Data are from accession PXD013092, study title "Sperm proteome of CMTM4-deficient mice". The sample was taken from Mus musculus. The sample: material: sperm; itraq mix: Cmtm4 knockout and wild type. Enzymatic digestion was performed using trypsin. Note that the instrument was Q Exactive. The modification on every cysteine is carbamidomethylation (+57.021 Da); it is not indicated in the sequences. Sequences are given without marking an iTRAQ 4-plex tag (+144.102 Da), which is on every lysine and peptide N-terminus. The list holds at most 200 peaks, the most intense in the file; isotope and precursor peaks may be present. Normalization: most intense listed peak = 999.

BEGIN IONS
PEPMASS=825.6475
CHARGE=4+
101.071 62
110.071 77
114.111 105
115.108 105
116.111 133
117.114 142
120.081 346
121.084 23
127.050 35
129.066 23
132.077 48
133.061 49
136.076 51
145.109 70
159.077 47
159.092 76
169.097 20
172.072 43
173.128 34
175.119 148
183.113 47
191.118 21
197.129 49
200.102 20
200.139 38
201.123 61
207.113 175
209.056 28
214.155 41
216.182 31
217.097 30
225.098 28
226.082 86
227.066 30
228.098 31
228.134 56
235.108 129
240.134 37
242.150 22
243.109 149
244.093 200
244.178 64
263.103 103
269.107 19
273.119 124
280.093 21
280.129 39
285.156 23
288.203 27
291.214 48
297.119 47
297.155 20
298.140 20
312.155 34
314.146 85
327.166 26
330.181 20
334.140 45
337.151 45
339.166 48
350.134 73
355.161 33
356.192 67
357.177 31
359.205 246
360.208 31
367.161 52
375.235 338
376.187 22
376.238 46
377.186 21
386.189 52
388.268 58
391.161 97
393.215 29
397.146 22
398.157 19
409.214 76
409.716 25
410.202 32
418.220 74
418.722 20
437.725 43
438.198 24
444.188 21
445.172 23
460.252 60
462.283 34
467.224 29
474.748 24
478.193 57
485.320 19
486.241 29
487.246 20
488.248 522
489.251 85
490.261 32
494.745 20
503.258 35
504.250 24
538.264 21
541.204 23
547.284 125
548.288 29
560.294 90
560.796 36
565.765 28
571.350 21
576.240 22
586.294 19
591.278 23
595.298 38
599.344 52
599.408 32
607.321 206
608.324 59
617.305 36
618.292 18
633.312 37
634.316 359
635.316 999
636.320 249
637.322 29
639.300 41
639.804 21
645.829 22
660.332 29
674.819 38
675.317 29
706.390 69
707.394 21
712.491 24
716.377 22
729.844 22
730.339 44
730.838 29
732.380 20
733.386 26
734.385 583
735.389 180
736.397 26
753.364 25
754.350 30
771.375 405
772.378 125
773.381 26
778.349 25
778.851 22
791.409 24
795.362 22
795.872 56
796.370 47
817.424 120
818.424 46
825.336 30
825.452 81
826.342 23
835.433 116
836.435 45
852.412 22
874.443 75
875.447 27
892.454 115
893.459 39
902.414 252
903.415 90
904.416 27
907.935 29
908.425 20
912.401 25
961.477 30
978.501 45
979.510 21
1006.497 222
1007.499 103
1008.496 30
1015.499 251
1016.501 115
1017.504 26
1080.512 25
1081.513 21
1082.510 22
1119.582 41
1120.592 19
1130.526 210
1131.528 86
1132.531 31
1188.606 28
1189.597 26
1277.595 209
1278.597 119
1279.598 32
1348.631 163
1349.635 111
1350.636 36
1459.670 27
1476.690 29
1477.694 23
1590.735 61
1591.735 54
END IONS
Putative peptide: VDEFVTGNLSFDQINQAFDLMHSGDSIR
How sure: 99%
Other candidates: -
Mods: only the fixed ones | Molecular formula: C141[13C]3H219N38[15N]O48S | Calculated monoisotopic mass: 3298.5686 Da | Precursor error: -2.3 ppm | Backbone bonds with an ion: 24 of 27 | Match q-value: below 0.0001 | Species: Mus musculus | Precursor neutral mass: 3298.561 Da
Assigned peaks: 101.071 Imm-Q | 110.071 Imm-H | 114.111 reporter | 115.108 reporter | 116.111 reporter | 117.114 reporter | 120.081 Imm-F | 121.084 Imm-F 13C | 145.109 intact tag | 159.077 int(TG) | 172.072 int(GN) | 173.128 int(VT-CO) | 175.119 y1 | 183.113 int(VT-H2O) | 200.102 int(QA) | 200.139 int(NL-CO) | 201.123 int(VT) | 207.113 int(SF-CO) | 214.155 int(QI-CO) | 216.182 a1 | 217.097 int(SF-H2O) | 225.098 int(HS) | 228.134 int(NL) | 235.108 int(SF) | 242.150 int(QI) | 243.109 int(NQ) | 244.093 int(DQ) | 244.178 b1 | 263.103 int(FD) | 269.107 int(MH) | 273.119 int(TGN) | 285.156 int(GNL) | 288.203 y2 | 314.146 int(NQA) | 334.140 int(AFD) | 350.134 int(SFD) | 356.192 int(QIN) | 357.177 int(DQI) | 359.205 b2 | 360.208 b2 13C | 375.235 y3 | 376.187 int(EFV) | 376.238 y3 13C | 386.189 y7^2 | 391.161 int(FDQ) | 397.146 int(HSGD) | 460.252 a3 | 478.193 int(SFDQ) | 488.248 b3 | 489.251 b3 13C | 490.261 y4 | 547.284 y5 | 548.288 y5 13C | 565.765 y10^2 | 607.321 a4 | 608.324 a4 13C | 617.305 b4-H2O | 634.316 y6 | 635.316 b4 | 636.320 b4 13C | 637.322 b4 13C2 | 639.300 y11^2 | 639.804 y11^2 13C | 674.819 y12^2 | 675.317 y12^2 13C | 706.390 a5 | 707.394 a5 13C | 716.377 b5-H2O | 729.844 y13-H2O^2 | 730.339 y13-NH3^2 | 730.838 y13-NH3^2 13C | 734.385 b5 | 735.389 b5 13C | 736.397 b5 13C2 | 753.364 y7-H2O | 754.350 y7-NH3 | 771.375 y7 | 772.378 y7 13C | 773.381 y7 13C2 | 795.872 y14^2 | 796.370 y14^2 13C | 817.424 b6-H2O | 818.424 b6-H2O 13C | 835.433 b6 | 836.435 b6 13C | 852.412 y15^2 | 874.443 b7-H2O | 875.447 b7-H2O 13C | 892.454 b7 | 893.459 b7 13C | 902.414 y8 | 903.415 y8 13C | 904.416 y8 13C2 | 907.935 y16-NH3^2 | 978.501 a8 | 979.510 a8 13C | 1006.497 b8 | 1007.499 b8 13C | 1008.496 b8 13C2 | 1015.499 y9 | 1016.501 y9 13C | 1017.504 y9 13C2 | 1119.582 b9 | 1120.592 b9 13C | 1130.526 y10 | 1131.528 y10 13C | 1132.531 y10 13C2 | 1188.606 b10-H2O | 1277.595 y11 | 1278.597 y11 13C | 1279.598 y11 13C2 | 1348.631 y12 | 1349.635 y12 13C | 1350.636 y12 13C2 | 1459.670 y13-NH3 | 1476.690 y13 | 1477.694 y13 13C | 1590.735 y14 | 1591.735 y14 13C